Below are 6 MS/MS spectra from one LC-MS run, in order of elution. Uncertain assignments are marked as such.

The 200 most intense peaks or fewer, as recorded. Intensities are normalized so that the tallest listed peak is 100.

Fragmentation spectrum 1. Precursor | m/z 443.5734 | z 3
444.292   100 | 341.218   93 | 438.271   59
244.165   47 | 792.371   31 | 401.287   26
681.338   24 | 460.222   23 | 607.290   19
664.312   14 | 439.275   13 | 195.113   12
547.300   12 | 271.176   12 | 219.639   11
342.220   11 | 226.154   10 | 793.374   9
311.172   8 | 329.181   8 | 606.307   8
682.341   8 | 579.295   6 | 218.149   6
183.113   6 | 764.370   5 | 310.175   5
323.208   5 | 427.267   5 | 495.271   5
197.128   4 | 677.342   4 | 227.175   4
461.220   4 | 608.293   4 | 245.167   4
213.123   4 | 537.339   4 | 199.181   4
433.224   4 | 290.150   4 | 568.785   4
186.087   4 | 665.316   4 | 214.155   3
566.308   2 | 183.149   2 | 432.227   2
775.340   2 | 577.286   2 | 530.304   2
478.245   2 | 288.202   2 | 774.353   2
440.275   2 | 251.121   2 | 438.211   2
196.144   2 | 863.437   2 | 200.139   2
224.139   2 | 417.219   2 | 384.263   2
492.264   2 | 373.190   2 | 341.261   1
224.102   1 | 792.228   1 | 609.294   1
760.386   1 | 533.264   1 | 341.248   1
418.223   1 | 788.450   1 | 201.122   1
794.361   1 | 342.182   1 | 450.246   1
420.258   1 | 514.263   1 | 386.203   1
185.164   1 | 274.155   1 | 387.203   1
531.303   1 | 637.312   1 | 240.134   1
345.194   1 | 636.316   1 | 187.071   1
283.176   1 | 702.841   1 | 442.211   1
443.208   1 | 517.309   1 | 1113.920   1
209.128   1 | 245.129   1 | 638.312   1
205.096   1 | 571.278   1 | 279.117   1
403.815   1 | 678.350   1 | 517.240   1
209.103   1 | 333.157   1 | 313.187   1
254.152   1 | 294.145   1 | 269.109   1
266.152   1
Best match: LSDC(+57.02)VSRGLPPK
Posterior probability: 60%
Measured neutral mass: 1327.698 Da
Explained peaks: 183.113 = b2-H2O, 201.122 = b2, 226.154 = y2-H2O, 244.165 = y2, 245.167 = y2 isotope, 323.208 = y3-H2O, 341.218 = y3, 427.267 = y8++

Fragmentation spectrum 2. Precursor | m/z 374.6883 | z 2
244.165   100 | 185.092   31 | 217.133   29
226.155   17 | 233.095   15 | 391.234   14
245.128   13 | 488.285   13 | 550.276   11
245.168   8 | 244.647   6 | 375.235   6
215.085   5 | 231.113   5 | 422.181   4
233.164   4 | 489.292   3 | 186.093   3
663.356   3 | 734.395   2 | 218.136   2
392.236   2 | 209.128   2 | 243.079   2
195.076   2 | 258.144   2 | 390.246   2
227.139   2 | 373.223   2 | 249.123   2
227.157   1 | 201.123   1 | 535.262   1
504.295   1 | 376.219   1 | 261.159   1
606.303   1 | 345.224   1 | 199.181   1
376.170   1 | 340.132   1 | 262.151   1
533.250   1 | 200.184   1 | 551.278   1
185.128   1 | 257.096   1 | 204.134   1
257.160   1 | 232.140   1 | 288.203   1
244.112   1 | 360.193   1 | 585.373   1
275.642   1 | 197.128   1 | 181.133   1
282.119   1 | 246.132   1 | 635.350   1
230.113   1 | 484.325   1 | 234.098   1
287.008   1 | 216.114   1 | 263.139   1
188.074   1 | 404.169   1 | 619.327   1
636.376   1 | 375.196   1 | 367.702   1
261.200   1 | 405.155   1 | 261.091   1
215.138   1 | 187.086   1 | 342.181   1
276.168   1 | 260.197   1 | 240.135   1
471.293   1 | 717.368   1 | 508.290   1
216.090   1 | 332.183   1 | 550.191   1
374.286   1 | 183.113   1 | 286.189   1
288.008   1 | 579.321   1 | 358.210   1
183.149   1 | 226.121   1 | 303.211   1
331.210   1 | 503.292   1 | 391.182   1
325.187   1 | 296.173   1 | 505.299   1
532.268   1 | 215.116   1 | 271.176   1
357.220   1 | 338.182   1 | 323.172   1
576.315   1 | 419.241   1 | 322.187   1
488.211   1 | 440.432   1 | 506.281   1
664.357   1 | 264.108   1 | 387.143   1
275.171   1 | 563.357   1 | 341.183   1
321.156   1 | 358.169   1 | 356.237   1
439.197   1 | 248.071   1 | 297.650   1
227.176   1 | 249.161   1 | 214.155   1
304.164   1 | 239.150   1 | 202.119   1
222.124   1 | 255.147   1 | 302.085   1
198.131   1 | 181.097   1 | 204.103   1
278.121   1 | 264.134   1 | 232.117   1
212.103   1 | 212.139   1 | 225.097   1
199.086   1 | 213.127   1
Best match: no peptide assigned
Measured neutral mass: 747.362 Da

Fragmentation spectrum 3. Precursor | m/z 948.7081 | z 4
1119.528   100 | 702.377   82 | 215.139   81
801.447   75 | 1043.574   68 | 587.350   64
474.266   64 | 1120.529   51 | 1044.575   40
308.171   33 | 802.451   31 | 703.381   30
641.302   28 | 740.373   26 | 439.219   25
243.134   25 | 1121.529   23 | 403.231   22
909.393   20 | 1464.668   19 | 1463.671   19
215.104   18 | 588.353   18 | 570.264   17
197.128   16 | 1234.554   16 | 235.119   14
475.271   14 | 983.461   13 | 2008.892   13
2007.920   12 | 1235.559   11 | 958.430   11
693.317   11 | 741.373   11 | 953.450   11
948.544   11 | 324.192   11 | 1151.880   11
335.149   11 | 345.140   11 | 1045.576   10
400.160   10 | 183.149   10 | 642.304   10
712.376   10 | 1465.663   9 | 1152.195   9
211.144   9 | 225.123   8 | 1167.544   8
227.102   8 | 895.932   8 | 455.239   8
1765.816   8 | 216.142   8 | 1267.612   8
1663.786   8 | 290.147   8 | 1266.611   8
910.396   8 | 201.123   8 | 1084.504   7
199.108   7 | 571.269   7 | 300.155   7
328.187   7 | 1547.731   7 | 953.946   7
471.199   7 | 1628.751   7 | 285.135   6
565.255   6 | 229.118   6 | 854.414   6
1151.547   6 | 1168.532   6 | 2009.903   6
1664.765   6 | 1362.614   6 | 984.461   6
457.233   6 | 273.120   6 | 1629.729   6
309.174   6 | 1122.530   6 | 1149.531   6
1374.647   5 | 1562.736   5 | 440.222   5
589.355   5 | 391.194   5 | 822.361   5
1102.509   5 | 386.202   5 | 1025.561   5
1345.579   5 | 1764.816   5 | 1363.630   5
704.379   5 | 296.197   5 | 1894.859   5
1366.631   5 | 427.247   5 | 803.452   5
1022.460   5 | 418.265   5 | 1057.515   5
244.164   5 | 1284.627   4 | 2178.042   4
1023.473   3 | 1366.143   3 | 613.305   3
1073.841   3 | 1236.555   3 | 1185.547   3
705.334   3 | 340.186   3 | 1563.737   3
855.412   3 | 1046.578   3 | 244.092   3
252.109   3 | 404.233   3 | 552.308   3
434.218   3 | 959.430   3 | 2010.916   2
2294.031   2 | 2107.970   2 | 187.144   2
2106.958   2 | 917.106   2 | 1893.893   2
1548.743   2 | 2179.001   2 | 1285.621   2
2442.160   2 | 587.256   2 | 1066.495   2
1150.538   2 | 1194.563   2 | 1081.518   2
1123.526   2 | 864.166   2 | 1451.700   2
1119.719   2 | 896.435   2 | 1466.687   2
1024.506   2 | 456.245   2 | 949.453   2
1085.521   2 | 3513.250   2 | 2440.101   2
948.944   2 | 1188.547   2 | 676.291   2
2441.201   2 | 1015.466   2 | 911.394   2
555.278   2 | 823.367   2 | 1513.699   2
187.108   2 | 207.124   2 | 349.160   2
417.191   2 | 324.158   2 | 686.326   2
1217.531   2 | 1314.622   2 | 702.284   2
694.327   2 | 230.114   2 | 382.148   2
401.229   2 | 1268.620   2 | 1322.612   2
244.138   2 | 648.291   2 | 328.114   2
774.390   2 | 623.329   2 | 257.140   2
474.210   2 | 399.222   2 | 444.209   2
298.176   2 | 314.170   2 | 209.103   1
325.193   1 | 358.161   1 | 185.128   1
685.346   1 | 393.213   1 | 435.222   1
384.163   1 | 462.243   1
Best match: LPEPHNLQDLSERLEDDRSPQQHVFYQESER
Posterior probability: 85%
Elemental formula: C162H247N49O57; Taxon: Leishmania mexicana; Measured neutral mass: 3790.803 Da; Order not fixed by the main ion series: L1-P2, P4-D9, L10-D16, R18-S19, P20-Q21, H23-V24, F25-Y26, Q27-E28, S29-R31
Explained peaks: 183.149 = a2, 211.144 = b2, 252.109 = y4-NH3++, 340.186 = b3, 391.194 = y3, 471.199 = y7-NH3++, 648.291 = y5, 895.932 = y14++, 896.435 = y14++ isotope, 953.450 = y15++, 953.946 = y15++ isotope, 958.430 = y7, 959.430 = y7 isotope, 1151.547 = y28+++, 1151.880 = y28+++ isotope, 1194.563 = y9, 1322.612 = y10, 1366.143 = y22-NH3++, 1374.647 = y22++, 1547.731 = y12, 1548.743 = y12 isotope

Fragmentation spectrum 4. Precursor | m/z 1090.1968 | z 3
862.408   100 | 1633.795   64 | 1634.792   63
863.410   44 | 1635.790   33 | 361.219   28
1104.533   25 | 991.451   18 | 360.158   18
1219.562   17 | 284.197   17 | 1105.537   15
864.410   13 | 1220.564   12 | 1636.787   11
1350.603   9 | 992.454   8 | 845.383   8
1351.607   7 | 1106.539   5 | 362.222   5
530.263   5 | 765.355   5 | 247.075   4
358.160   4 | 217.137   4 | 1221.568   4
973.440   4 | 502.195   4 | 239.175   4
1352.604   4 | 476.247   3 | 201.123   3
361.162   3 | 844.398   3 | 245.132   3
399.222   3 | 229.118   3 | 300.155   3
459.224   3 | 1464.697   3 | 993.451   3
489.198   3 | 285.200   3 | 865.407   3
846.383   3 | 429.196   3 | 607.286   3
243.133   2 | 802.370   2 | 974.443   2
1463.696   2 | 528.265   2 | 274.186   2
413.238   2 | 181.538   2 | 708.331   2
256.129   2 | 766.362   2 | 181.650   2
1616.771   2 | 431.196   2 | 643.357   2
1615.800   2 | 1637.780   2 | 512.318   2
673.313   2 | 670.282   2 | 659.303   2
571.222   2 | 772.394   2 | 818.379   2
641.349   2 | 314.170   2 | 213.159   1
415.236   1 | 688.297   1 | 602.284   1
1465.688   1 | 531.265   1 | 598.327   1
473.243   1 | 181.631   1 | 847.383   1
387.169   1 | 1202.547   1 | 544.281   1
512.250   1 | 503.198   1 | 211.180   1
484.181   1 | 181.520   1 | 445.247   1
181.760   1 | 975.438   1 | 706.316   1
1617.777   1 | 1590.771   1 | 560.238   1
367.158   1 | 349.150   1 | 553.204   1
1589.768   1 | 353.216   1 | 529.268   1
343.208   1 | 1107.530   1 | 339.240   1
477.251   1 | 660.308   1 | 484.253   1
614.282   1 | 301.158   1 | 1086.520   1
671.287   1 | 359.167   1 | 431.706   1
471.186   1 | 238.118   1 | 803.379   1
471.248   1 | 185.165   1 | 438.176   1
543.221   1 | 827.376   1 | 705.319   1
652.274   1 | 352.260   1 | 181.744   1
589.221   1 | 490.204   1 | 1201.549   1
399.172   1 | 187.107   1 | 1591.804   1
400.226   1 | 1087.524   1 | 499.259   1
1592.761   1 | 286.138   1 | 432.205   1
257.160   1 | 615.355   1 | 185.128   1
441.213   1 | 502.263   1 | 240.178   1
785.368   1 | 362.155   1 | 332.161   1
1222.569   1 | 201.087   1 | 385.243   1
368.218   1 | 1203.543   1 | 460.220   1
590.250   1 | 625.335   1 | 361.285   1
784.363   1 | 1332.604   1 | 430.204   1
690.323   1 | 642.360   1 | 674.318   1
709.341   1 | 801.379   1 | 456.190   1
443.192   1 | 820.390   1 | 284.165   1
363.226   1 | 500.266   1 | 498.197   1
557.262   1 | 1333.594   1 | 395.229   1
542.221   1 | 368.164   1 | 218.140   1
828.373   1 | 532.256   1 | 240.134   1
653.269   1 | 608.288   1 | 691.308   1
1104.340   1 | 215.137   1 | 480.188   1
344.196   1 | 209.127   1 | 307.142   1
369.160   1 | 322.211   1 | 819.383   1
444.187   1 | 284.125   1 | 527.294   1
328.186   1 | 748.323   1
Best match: not identified
Measured neutral mass: 3267.569 Da

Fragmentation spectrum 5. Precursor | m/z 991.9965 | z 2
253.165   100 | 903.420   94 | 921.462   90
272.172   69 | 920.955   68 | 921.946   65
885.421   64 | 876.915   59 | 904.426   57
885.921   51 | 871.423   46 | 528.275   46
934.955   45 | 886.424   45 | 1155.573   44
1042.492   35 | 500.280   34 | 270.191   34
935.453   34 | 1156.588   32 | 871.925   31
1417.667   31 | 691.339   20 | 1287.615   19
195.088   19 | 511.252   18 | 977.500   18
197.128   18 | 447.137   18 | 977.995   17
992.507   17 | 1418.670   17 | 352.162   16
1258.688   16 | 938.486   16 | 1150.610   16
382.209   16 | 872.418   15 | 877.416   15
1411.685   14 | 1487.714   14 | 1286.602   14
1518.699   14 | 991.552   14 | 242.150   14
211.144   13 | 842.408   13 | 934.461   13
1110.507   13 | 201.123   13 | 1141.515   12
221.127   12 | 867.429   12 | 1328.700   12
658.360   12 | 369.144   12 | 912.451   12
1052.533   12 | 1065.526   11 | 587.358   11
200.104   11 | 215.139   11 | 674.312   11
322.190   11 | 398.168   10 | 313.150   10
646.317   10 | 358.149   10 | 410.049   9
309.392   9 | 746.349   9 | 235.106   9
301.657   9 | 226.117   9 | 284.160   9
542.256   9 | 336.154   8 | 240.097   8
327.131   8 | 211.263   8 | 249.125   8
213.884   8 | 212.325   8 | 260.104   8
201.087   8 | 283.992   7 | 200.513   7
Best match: no reliable match
Measured neutral mass: 1981.978 Da

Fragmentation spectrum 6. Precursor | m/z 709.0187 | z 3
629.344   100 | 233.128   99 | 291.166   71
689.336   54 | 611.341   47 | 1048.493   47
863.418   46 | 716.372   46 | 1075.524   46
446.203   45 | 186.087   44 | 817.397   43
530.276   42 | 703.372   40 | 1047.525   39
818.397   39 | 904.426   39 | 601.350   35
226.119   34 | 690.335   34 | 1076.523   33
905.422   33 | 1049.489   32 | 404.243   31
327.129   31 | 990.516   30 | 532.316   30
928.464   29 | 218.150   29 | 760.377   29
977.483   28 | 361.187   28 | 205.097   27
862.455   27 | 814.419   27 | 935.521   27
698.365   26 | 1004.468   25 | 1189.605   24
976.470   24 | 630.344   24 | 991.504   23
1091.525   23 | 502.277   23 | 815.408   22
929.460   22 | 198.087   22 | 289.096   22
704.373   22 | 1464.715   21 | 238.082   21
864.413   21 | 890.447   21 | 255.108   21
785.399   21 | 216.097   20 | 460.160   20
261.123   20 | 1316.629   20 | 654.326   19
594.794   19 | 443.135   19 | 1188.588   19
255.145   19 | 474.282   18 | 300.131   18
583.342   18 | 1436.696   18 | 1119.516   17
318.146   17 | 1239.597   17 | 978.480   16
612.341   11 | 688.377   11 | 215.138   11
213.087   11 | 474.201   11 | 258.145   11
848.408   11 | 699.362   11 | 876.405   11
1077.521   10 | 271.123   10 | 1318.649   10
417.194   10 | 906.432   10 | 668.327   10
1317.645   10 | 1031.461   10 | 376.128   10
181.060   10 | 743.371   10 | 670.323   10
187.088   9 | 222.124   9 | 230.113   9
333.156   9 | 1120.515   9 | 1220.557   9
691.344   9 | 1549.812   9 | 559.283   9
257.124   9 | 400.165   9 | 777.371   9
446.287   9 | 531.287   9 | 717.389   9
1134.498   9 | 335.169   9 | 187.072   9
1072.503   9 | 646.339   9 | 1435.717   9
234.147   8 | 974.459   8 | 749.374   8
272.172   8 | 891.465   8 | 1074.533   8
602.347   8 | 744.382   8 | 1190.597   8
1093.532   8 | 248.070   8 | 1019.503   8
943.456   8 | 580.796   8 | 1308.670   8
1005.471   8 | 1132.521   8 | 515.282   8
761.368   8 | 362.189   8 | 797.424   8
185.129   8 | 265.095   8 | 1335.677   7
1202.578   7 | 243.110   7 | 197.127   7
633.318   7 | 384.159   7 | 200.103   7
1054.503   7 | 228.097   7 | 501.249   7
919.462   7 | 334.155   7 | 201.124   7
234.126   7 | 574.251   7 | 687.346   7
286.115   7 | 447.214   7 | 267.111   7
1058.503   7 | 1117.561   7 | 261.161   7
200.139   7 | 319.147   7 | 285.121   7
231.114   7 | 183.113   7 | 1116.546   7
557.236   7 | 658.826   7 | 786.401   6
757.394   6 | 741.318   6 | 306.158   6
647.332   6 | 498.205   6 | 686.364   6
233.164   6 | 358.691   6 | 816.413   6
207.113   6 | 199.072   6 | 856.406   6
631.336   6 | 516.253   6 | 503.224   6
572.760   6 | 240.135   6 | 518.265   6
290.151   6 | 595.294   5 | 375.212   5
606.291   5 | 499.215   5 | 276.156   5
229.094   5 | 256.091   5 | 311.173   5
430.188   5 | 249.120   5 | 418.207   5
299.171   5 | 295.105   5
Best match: unidentified
Measured neutral mass: 2124.034 Da

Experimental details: The analysed material came from Leishmania mexicana MHOM/GT/2001/U1103. Experimental condition: strain: MHOM/GT/2001/U1103 Cas9 T7; material: flagellar skeletons (axonemes) of promastigotes; genotype: parental (Cas9 T7); extract: detergent- and salt-insoluble flagellar skeleton fraction. Digestion protease: trypsin. Instrument and fragmentation method: Q Exactive, HCD.